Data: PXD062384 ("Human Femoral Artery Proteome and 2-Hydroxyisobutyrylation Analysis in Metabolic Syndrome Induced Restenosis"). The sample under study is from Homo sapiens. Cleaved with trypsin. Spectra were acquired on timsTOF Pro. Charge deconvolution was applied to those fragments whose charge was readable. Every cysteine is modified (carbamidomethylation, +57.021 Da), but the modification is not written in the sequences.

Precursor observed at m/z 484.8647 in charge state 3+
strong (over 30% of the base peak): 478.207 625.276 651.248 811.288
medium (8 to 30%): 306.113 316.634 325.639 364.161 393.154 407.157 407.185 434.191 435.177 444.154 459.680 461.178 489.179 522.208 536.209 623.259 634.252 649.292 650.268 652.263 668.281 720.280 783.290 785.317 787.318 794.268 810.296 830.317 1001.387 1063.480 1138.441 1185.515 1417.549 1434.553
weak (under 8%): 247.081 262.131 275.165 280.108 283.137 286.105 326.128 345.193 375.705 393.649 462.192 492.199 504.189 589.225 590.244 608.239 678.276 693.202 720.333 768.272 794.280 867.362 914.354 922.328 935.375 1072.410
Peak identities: 325.639 = b5-H2O 2+, 326.128 = b5-NH3 2+, 364.161 = y3, 393.154 = y6 2+, 434.191 = b3-H2O, 435.177 = b3-NH3, 461.178 = y4-NH3, 478.207 = y4, 522.208 = b4-NH3, 536.209 = b8-H2O 2+, 608.239 = y5-NH3, 625.276 = y5, 650.268 = b5-H2O, 651.248 = b5-NH3, 668.281 = b5, 768.272 = y6-NH3, 785.317 = y6, 810.296 = b6-H2O, 811.288 = b6-NH3, 914.354 = y7, 1001.387 = y8, 1072.410 = b8-NH3, 1138.441 = y9
Matches:
- QWHSECFNCGK 99%
PTMs: only the fixed ones
Chemical formula: C61H85N19O19S2
Monoisotopic mass: 1451.5711 Da
Precursor error: +0.8 ppm
Bond coverage: 7 of 10
Protein match: Four and a half LIM domains protein 5 (FHL5, Q5TD97)
Protein's organism: Homo sapiens
Cleavage: one end was not made by the enzyme
Order taken from the database: Q1-W2, C9-K11